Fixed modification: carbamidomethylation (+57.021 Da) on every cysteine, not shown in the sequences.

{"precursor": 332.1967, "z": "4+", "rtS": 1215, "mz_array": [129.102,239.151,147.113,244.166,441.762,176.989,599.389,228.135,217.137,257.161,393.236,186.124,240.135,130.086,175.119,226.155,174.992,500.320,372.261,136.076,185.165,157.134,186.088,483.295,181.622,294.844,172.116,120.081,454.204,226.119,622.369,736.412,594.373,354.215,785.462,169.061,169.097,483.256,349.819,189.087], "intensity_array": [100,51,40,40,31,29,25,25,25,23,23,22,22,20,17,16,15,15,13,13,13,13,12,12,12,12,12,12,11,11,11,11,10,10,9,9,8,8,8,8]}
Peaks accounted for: 147.11 y1, 244.17 y2, 372.26 y3, 500.32 y4, 599.39 y5, 186.12 b2, 257.16 b3, 354.22 b4, 483.26 b5, 129.10 y1-H2O, 130.09 y1-NH3, 226.16 y2-H2O, 483.30 y4-NH3, 169.10 b2-NH3, 239.15 b3-H2O, 240.14 b3-NH3, 120.08 b3-H2O++, 228.14 int. VQ
Call: GKAPEMIVQKPK (confidence 0.99)
Modifications: none
Elemental formula: C59H104N16O16S
Calculated mass: 1324.7537 Da
Precursor error: +3.0 ppm
Backbone bonds with an ion: 9 of 11
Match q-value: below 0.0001
Observed mass: 1324.758 Da

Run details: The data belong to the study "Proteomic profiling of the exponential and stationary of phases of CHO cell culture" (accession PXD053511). Origin (species): Cricetulus griseus. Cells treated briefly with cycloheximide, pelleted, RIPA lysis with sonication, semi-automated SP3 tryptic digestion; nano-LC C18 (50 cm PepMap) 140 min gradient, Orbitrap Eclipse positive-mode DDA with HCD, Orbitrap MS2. The peptides result from digestion with trypsin. For these measurements the instrument was Orbitrap Eclipse and fragmentation was done by HCD.